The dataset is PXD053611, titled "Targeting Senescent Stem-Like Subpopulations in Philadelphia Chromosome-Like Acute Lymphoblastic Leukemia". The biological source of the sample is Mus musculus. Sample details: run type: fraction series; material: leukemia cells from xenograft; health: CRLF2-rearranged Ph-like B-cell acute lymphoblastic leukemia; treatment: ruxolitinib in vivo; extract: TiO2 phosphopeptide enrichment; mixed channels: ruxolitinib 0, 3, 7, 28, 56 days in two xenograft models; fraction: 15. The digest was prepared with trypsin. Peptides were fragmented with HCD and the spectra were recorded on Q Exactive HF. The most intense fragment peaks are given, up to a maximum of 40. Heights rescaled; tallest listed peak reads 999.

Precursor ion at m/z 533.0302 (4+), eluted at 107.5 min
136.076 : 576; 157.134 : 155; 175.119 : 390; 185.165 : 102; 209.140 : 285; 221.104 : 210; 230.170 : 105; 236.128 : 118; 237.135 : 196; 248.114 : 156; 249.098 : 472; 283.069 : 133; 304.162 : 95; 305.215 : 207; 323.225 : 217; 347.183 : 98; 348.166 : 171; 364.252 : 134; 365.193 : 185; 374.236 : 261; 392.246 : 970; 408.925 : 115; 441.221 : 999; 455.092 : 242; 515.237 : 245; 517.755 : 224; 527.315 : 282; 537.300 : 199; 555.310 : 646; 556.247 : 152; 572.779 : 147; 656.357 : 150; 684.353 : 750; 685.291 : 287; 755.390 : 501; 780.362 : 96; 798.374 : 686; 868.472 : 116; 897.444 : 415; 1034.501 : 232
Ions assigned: 136.076 -> Y immonium; 175.119 -> y1; 209.140 -> internal HV-CO; 237.135 -> internal HV; 304.162 -> y2; 305.215 -> intact tag; 364.252 -> a1; 365.193 -> internal VQH; 392.246 -> b1; 441.221 -> y3; 517.755 -> y8++; 527.315 -> a2; 537.300 -> b2-H2O; 555.310 -> b2; 556.247 -> y4; 572.779 -> y9-H2O++; 656.357 -> a3; 684.353 -> b3; 685.291 -> y5; 755.390 -> b4; 780.362 -> y6-H2O; 798.374 -> y6; 868.472 -> b5; 897.444 -> y7; 1034.501 -> y8
Ranked matches:
1) (tmtpro)-SYEALVQHVIEDHER	very strong
Modified residues: a TMTpro tag on the N-terminus; Elemental formula: C87[13C]7H146N24[15N]2O30; Monoisotopic mass: 2128.0874 Da; Share of listed intensity explained: 76%; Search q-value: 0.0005; Organism: Mus musculus; Observed mass: 2128.092 Da; Residues whose order the peaks leave open: V6-Q7